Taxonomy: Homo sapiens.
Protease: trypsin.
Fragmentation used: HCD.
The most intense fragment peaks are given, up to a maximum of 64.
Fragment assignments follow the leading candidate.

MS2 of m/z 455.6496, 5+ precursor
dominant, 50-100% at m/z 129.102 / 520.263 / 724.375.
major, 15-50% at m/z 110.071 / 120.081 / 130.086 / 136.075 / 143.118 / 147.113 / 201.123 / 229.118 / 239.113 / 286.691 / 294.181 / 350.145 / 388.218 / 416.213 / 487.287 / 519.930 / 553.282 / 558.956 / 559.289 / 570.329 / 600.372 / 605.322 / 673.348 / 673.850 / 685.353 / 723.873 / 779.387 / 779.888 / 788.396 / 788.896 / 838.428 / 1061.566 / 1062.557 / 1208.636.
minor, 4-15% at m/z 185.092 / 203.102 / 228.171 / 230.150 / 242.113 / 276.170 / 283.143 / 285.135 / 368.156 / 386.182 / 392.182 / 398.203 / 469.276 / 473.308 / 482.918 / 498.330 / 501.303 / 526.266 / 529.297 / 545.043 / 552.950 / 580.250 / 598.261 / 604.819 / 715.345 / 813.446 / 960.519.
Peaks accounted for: y1 (147.113), y2 (294.181), y4 (570.329), y5 (685.353), y6 (813.446), y7 (960.519), y8 (1061.566), y9 (1208.636), y9^2 (604.819), y10^2 (673.348), y11^2 (723.873), y11^3 (482.918), y12^2 (788.396), y13^3 (558.956), b2 (228.171), b5 (487.287), b6 (600.372), y1-18 (129.102), y1-17 (130.086), y2-18 (276.170), y12-18^2 (779.387), y12-17^2 (779.888), b5-18 (469.276), internal-TT-18 (185.092), internal-VE-28 (201.123), internal-TT (203.102), internal-VE (229.118), internal-KT (230.150), internal-TH (239.113), internal-HF (285.135), internal-ETH-18 (350.145), internal-ETH (368.156), internal-THF (386.182), internal-KTTG (388.218), internal-DLY (392.182), immonium H (110.071), immonium F (120.081), immonium Y (136.075), y13^3 M+1 (559.289), y9^2 M+1 (605.322), y10^2 M+1 (673.850), y11^2 M+1 (724.375), y12^2 M+1 (788.896)
Suggested sequence: VKTTGIVETHFTFKDLYFK (99%)
Elemental formula: C109H164N24O29 | Precursor error: +0.9 ppm | Bond coverage: 14 of 18 | Protein: Guanine nucleotide-binding protein G(i) subunit alpha-3 (GNAI3, P08754) | Protein positions: 179-197 | Neutral mass: 2273.212 Da